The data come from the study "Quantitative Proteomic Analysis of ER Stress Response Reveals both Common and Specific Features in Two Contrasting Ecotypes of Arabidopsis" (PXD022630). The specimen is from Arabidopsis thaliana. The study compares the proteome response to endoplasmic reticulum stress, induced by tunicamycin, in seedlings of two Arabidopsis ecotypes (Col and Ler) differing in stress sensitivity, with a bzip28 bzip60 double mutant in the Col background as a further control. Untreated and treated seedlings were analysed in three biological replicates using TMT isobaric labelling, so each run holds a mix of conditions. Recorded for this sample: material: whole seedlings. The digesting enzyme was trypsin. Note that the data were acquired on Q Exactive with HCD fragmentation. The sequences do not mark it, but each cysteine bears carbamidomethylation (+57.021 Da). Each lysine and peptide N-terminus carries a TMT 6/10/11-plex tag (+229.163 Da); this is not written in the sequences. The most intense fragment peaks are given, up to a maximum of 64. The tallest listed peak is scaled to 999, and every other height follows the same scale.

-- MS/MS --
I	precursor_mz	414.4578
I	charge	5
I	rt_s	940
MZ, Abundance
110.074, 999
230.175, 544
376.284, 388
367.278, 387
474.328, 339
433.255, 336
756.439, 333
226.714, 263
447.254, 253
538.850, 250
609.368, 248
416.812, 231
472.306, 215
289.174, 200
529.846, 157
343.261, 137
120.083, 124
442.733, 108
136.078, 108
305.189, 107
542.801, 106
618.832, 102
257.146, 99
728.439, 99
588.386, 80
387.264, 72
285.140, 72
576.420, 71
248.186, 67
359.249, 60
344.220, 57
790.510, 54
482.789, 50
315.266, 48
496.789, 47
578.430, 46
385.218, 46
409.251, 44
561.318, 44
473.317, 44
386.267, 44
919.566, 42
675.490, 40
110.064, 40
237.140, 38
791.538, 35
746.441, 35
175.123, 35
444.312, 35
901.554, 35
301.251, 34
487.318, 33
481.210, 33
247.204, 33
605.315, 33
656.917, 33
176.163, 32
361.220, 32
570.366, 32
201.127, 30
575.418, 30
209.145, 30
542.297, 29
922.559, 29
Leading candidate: IEHFHVEDVKK
Estimated confidence: 99%
Modified residues: only the fixed ones; Molecular formula: C87[13C]12H157N20[15N]3O24; Theoretical neutral mass: 2067.2085 Da; Cleavages seen: 10 of 10; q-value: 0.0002; Protein: DNA-directed RNA polymerase subunit alpha (rpoA, P56762); Organism: Arabidopsis thaliana
Ion assignments: 110.074 [Imm-H], 230.175 [tag ion], 376.284 [y1+], 367.278 [y2++], 474.328 [y4++], 756.439 [b4+], 447.254 [b5++], 538.850 [y5++], 609.368 [b3+], 416.812 [y3++], 472.306 [b2+], 529.846 [y5-H2O++], 343.261 [b1+], 120.083 [Imm-F], 305.189 [b3++], 618.832 [b8++], 257.146 [internal HF-CO], 728.439 [a4+], 588.386 [y6++], 285.140 [internal HF], 315.266 [a1+], 496.789 [b6++], 561.318 [b7++], 473.317 [b2+ isotope], 237.140 [internal HV], 444.312 [a2+], 481.210 [internal HVED], 656.917 [y7++], 209.145 [internal HV-CO]